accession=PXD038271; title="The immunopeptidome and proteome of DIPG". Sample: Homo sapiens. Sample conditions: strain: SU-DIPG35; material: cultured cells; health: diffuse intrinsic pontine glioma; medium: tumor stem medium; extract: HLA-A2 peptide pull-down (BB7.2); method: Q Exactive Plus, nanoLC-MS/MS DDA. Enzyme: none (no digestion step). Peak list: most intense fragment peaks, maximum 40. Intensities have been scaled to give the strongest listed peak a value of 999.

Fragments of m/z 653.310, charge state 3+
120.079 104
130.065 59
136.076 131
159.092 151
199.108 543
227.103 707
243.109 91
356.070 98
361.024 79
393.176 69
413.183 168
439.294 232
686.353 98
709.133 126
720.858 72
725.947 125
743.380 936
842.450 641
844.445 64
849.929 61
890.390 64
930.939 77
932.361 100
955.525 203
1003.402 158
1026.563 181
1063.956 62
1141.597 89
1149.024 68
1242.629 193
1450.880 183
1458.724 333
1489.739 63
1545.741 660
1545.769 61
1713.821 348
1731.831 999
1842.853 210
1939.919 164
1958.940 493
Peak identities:
- 243.109: y2 +HS
- 686.353: y6
- 743.380: y7 +G
- 842.450: y8 +V
- 955.525: y9 +L
- 1026.563: y10 +A
- 1141.597: y11 +D
- 1242.629: y12 +T
- 1458.724: y14 +SE
- 1545.741: y15 +S
- 1731.831: y16 +W
- 930.939: y17 2+ +E
- 227.103: b2 +PE
- 413.183: b3 +W
- 932.361: b8
- 1003.402: b9 +A
- 720.858: y14-H2O 2+
- 1713.821: y16-H2O
- 1842.853: y17-H2O
- 199.108: a2
- 159.092: W immonium
Peptide candidates:
1. PEWSSETDALVGSRLSHS (very high, 99%)
Intensity explained: 75%
Cleavages seen: 12 of 17
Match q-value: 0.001
Species: Homo sapiens
Precursor neutral mass: 1956.908 Da